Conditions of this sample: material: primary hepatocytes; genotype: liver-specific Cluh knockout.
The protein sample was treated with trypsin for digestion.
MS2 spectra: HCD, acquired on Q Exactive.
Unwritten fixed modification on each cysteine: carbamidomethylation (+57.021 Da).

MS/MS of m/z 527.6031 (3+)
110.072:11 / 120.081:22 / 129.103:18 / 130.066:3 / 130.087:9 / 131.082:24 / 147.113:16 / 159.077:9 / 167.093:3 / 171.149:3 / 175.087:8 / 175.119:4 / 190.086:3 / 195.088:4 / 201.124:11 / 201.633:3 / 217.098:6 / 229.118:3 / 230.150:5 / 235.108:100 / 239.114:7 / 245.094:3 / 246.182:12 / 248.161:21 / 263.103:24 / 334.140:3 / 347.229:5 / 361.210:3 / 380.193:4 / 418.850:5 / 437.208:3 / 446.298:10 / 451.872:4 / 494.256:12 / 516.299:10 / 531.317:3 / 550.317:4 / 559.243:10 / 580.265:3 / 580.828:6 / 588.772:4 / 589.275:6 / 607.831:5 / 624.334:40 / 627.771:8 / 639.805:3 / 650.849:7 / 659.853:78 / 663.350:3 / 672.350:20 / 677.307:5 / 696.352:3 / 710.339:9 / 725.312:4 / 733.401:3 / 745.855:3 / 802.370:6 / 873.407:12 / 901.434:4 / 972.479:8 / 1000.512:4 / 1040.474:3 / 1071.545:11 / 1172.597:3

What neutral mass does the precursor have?
Using (m/z − 1.00728) × 3, the mass is 1579.787 Da.

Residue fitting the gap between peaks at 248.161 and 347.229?
Observed difference: 99.068. Matching residue: valine (V). Residue mass: 99.068.

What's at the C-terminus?
K = lysine.

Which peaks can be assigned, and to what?
- y1, 147.113
- y2, 248.161
- y3, 347.229
- y4, 446.298
- y9^2, 516.299
- y11^2, 624.334
- y12^2, 659.853
- b2, 263.103
- b3, 334.140
- y1-18, 129.103
- y1-17, 130.087
- y2-18, 230.150
- y12-18^2, 650.849
- b2-18, 245.094
- a2, 235.108
- internal AS-28, 131.082
- internal AS, 159.077
- internal VT, 201.124
- Imm-F, 120.081

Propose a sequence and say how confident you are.
- DFASESRVQDVVTK: 99%